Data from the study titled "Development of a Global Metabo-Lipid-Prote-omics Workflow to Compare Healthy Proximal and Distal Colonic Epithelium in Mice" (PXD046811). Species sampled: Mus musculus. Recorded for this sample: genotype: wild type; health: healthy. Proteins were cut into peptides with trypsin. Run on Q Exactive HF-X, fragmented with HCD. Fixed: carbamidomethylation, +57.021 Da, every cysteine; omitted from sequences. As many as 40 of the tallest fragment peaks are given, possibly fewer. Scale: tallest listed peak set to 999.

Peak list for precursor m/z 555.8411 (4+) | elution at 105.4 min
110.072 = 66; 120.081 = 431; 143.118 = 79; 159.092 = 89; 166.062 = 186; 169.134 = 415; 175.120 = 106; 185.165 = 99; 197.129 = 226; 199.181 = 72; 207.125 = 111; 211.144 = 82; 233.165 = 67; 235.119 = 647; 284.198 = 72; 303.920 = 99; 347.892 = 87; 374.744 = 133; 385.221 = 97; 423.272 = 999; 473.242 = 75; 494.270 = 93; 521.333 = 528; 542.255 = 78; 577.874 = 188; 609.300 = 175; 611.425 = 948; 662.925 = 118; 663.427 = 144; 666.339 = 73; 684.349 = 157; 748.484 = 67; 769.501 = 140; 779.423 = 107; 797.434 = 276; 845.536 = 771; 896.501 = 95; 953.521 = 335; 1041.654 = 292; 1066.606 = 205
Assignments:
175.120: y_1 +R
611.425: y_5
748.484: y_6 +H
374.744: y_6 2+
845.536: y_7 +P
423.272: y_7 2+
1041.654: y_9 +PV
521.333: y_9 2+
347.892: y_9 3+
577.874: y_10 2+ +L
662.925: y_12 2+ +GL
684.349: b_6
797.434: b_7 +L
896.501: b_8 +V
953.521: b_9 +G
1066.606: b_10 +L
666.339: b_6-H2O
779.423: b_7-H2O
233.165: a_2
169.134: internal PV-CO
197.129: internal PV
207.125: internal PH-CO
211.144: internal LP
235.119: internal PH
284.198: internal GLL
110.072: imm. H
120.081: imm. F
663.427: y_12 2+ isotope
Shortlist: {"FLQHGTLVGLLPVPHPILIR": 0.99}
Elemental formula: C107H174N28O23
Matched intensity: 86%
Backbone bonds with an ion: 10 of 19
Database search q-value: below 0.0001
Observed mass: 2219.335 Da
Order not fixed by the main ion series: F1-T6, P12-V13, P16-I19